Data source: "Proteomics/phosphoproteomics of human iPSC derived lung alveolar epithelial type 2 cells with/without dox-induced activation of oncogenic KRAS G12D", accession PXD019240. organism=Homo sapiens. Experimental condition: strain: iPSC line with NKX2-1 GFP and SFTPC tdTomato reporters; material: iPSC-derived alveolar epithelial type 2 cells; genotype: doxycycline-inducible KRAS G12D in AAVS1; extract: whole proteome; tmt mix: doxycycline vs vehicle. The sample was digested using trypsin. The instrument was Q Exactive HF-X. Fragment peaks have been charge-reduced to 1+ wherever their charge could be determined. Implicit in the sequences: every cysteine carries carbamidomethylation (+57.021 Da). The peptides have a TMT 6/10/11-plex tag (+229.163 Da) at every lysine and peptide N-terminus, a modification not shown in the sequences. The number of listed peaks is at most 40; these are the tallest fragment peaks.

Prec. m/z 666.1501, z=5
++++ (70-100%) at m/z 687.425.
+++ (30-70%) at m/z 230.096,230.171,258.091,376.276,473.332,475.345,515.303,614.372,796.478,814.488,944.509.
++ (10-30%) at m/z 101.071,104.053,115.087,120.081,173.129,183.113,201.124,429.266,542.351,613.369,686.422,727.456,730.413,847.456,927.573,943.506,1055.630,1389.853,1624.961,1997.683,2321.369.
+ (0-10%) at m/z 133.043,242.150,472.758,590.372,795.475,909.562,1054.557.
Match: TYPGVMHSSCPQEMAAVKEFLEK
Posterior probability: 60%
Ions assigned: 101.071 = imm Q, 104.053 = imm M, 120.081 = imm F, 133.043 = imm C(cam), 230.171 = intact tag, 376.276 = y1